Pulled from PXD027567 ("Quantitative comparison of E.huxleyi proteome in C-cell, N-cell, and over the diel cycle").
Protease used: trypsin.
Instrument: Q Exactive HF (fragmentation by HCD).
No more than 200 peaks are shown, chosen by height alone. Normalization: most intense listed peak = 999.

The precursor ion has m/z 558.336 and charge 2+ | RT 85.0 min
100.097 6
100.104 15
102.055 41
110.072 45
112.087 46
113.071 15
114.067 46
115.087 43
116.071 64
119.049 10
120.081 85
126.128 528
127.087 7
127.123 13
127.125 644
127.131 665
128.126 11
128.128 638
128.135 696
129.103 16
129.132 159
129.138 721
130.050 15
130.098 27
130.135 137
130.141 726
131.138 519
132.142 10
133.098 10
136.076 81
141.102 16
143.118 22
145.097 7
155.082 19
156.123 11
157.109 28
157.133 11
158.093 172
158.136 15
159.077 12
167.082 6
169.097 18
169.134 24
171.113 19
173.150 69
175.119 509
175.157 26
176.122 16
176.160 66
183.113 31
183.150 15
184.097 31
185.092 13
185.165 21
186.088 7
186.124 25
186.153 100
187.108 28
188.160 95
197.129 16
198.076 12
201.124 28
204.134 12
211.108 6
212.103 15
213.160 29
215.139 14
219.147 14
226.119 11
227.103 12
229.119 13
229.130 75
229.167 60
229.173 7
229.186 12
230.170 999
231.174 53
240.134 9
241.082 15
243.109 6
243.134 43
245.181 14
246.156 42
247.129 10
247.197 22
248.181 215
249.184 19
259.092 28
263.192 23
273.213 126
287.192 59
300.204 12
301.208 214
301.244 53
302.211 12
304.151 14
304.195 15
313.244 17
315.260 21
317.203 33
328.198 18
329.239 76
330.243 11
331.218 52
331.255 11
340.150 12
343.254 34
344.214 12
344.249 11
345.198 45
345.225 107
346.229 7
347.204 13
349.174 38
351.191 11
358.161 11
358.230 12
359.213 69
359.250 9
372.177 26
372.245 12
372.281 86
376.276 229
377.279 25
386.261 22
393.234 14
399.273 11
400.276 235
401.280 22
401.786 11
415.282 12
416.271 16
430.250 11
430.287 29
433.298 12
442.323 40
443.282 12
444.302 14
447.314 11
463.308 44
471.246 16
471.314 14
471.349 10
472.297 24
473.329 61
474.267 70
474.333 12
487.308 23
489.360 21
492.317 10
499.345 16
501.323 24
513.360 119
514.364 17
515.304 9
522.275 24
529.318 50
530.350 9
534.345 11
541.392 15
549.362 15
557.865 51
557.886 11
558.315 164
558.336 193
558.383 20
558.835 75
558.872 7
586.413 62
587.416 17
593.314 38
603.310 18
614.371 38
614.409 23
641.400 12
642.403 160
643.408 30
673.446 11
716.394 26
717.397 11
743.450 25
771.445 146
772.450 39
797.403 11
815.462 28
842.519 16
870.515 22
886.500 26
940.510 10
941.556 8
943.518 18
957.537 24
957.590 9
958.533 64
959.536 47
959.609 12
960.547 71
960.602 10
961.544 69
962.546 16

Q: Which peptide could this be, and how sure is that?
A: [TMT6plex]-AVLEEVAR (very strong, 99%)

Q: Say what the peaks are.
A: 175.12 y1; 246.16 y2; 345.23 y3; 474.27 y4; 603.31 y5; 716.39 y6; 815.46 y7; 301.21 b1; 400.28 b2; 513.36 b3; 642.40 b4; 771.45 b5; 870.52 b6; 941.56 b7; 157.11 y1-18; 158.09 y1-17; 229.13 y2-17; 328.20 y3-17; 273.21 a1; 372.28 a2; 614.41 a4; 743.45 a5; 842.52 a6; 558.34 parent^2; 340.15 internal EEV-18; 358.16 internal EEV; 372.18 internal LEE; 471.25 internal VLEE; 102.06 Imm-E; 112.09 Imm-R-17; 230.17 intact tag; 126.13 reporter; 127.12 reporter; 127.13 reporter; 127.13 reporter; 128.13 reporter; 128.13 reporter; 128.14 reporter; 129.13 reporter; 129.14 reporter; 130.14 reporter; 130.14 reporter; 131.14 reporter; 132.14 reporter M+1; 176.12 y1 M+1; 231.17 intact tag M+1; 302.21 b1 M+1; 346.23 y3 M+1; 401.28 b2 M+1; 514.36 b3 M+1; 558.84 parent^2 M+1; 643.41 b4 M+1; 717.40 y6 M+1; 772.45 b5 M+1

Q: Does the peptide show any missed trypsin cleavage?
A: Missed cleavages: none.

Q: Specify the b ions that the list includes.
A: b1, b2, b3, b4, b5, b6 and b7.

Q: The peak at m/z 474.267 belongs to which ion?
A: The ion y4 accounts for m/z 474.267: the last 4 residues (EVAR), charge 1+.

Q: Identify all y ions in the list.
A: y1, y2, y3, y4, y5, y6 and y7.